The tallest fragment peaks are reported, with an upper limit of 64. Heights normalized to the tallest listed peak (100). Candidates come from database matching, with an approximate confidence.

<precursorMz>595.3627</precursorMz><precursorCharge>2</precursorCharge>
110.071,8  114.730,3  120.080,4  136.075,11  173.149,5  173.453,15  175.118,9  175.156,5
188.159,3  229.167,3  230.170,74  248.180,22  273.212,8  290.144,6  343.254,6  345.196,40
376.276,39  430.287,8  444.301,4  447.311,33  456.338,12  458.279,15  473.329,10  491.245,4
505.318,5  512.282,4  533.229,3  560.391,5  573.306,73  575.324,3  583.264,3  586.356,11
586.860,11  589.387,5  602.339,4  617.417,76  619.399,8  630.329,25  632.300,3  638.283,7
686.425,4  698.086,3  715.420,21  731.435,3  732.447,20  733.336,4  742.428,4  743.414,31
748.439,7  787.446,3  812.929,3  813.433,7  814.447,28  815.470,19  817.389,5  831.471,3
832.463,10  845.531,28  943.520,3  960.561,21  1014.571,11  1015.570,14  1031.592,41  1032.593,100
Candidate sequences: {"(tmt)-DLDGIAK(tmt)": 0.99}
Formula: C47[13C]8H94N10[15N]2O16 | Monoisotopic mass: 1188.7120 Da | Intensity explained: 54% | Neutral mass: 1188.711 Da | Residues the ladder does not order: none
Assignments: 376.276 y1 | 447.311 y2 | 560.391 y3 | 617.417 y4 | 732.447 y5 | 845.531 y6 | 345.196 b1 | 458.279 b2 | 573.306 b3 | 630.329 b4 | 743.414 b5 | 814.447 b6 | 715.420 y5-NH3 | 430.287 a2 | 586.356 precursor-H2O^2+ | 230.170 intact tag | 586.860 precursor-H2O^2+ 13C

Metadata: The biological material was derived from Arabidopsis thaliana. Recorded for this sample: material: seedling. The peptides result from digestion with trypsin. Fragmentation: HCD; instrument: Q Exactive.